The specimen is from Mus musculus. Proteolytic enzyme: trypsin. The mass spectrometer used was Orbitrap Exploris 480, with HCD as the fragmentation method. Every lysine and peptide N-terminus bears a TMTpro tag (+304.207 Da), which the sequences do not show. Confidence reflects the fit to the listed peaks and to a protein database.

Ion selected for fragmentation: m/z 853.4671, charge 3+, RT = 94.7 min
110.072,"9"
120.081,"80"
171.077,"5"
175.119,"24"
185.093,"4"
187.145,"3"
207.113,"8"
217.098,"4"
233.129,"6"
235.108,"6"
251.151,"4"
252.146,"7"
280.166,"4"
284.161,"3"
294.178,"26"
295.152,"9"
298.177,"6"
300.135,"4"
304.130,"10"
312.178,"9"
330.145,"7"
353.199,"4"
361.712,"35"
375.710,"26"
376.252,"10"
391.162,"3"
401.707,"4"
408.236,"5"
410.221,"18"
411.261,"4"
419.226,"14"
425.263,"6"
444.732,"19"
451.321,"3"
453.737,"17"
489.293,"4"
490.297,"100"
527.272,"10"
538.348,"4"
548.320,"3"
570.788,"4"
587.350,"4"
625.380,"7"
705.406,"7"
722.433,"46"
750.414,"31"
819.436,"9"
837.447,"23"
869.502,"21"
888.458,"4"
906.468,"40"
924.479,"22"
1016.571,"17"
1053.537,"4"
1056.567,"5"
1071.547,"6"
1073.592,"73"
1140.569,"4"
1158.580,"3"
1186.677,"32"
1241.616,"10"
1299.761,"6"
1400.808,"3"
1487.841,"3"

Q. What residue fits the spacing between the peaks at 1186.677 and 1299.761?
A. A residue mass of 113.084, that of leucine or isoleucine (L/I), matches the observed gap of 113.084.

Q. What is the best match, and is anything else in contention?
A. {"ANPYSSFSTLLGFFPSIIHR": 0.99}

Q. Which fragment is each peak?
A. 110.07 (immonium H) | 120.08 (immonium F) | 175.12 (y(1)) | 185.09 (int(PS)) | 207.11 (int(SF-CO)) | 217.10 (int(SF-H2O)) | 235.11 (int(SF)) | 251.15 (int(IH)) | 280.17 (int(PSI-H2O)) | 295.15 (y(2)-NH3) | 298.18 (int(PSI)) | 312.18 (y(2)) | 376.25 (b(1)) | 408.24 (y(3)-NH3) | 411.26 (int(PSII)) | 425.26 (y(3)) | 490.30 (b(2)) | 538.35 (y(4)) | 548.32 (int(PSIIH)) | 587.35 (b(3)) | 625.38 (y(5)) | 705.41 (y(6)-NH3) | 722.43 (y(6)) | 750.41 (b(4)) | 819.44 (b(5)-H2O) | 837.45 (b(5)) | 869.50 (y(7)) | 906.47 (b(6)-H2O) | 924.48 (b(6)) | 1016.57 (y(8)) | 1053.54 (b(7)-H2O) | 1056.57 (y(9)-NH3) | 1071.55 (b(7)) | 1073.59 (y(9)) | 1140.57 (b(8)-H2O) | 1158.58 (b(8)) | 1186.68 (y(10)) | 1241.62 (b(9)-H2O) | 1299.76 (y(11)) | 1400.81 (y(12)) | 1487.84 (y(13))

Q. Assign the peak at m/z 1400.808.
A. It is y(12) at m/z 1400.808: the last 12 residues (TLLGFFPSIIHR), charge 1+.

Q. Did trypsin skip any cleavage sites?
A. Zero missed sites.

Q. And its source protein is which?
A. NADH-ubiquinone oxidoreductase chain 5 (Mtnd5, P03921), residues 516 to 535; the same sequence is also encoded elsewhere (other genes: 4).

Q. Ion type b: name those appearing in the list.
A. b1, b2, b3, b4, b5, b6, b7 and b8.